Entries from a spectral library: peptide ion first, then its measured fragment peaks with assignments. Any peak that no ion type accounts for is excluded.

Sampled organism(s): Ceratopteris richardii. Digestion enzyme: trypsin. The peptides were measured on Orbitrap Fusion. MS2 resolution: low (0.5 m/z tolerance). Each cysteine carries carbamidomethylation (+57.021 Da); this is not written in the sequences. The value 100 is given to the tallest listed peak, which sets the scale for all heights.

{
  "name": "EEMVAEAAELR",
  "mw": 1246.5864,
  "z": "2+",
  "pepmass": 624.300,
  "mz": [288.17, 371.97, 389.97, 417.14, 488.15, 489.10, 495.07, 542.17, 559.17, 615.31, 671.09, 688.16, 759.15, 858.30, 859.27],
  "intensity": [10.9, 23.6, 10.2, 22.9, 37.0, 25.1, 20.2, 27.4, 56.4, 91.1, 22.3, 41.9, 100.0, 26.1, 16.8],
  "annotation": ["y2", "b3-18", "b3", "y3", "y4", "b4", "y9^2+", "y5-17 or b5-18", "y5", "prec-18^2+", "b6-18", "y6", "y7", "y8", "y8 iso1"]
}
Conf.: very high

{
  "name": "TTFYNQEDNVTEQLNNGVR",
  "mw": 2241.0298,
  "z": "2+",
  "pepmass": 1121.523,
  "mz": [445.35, 627.25, 672.44, 800.44, 801.59, 865.85, 929.45, 947.16, 1030.44, 1129.80, 1194.55, 1212.51, 1243.69, 1442.55, 1487.65, 1683.64, 1729.59, 1797.70],
  "intensity": [35.6, 17.5, 20.5, 48.3, 27.7, 35.3, 31.3, 51.1, 100.0, 17.6, 35.1, 22.6, 47.5, 24.5, 24.4, 40.1, 17.4, 32.0],
  "annotation": ["y4", "b5", "y6", "y7", "y7 iso1", "y15^2+", "y8", "y16^2+", "y9", "y10", "b10-18", "b10", "y11", "b12", "y13", "b14", "y15", "b15"]
}
Conf.: very high

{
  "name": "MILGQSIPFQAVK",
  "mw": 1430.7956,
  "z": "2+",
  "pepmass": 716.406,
  "mz": [515.16, 543.14, 594.19, 629.96, 689.17, 690.30, 743.16, 802.25, 889.28, 890.26, 1017.36, 1074.45, 1075.48, 1187.40],
  "intensity": [12.1, 15.6, 27.7, 16.8, 100.0, 46.7, 11.9, 17.5, 27.5, 15.9, 15.4, 25.7, 16.0, 17.1],
  "annotation": ["a5", "b5", "y11^2+", "b6", "y6", "y6 iso1", "b7", "y7", "y8", "y8 iso1", "y9", "y10", "y10 iso1", "y11"]
}
Conf.: very high